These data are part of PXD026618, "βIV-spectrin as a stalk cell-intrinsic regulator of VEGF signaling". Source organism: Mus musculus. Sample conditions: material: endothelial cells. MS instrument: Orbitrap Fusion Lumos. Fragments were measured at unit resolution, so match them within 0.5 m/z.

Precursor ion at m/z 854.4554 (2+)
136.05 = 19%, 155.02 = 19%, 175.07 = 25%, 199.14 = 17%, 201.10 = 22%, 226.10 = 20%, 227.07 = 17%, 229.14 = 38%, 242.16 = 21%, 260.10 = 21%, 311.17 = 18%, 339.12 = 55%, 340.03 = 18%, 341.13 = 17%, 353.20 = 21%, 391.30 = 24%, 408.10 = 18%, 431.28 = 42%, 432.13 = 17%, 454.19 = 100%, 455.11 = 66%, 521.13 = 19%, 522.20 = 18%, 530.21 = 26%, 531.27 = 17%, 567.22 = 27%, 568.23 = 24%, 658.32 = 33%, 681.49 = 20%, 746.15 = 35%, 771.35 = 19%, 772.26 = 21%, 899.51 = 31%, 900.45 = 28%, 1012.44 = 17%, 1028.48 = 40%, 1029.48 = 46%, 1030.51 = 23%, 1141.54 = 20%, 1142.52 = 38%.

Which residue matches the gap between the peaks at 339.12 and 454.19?
The spacing of 115.07 matches aspartate (D), whose residue mass is 115.03.

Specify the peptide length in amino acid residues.
15 residues.

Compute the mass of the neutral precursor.
A neutral mass of 1706.896 Da follows from (m/z − 1.00728) × 2.

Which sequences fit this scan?
[Gln->pyro-Glu]-QNLDLLEQLQVANAR (0.99)

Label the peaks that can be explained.
175.07 -> y1, 226.10 -> b2, 229.14 -> y2-NH3, 311.17 -> a3, 339.12 -> b3, 431.28 -> y4, 432.13 -> y4 iso1, 454.19 -> b4, 530.21 -> y5, 567.22 -> b5, 658.32 -> y6, 771.35 -> y7, 899.51 -> y8, 1028.48 -> y9, 1141.54 -> y10

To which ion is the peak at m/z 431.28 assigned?
Ion y4 is the peak at m/z 431.28: the last 4 residues (ANAR), charge 1+.

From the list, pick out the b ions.
b2, b3, b4 and b5.

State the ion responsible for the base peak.
m/z 454.19 = b4; the first 4 residues (QNLD), charge 1+.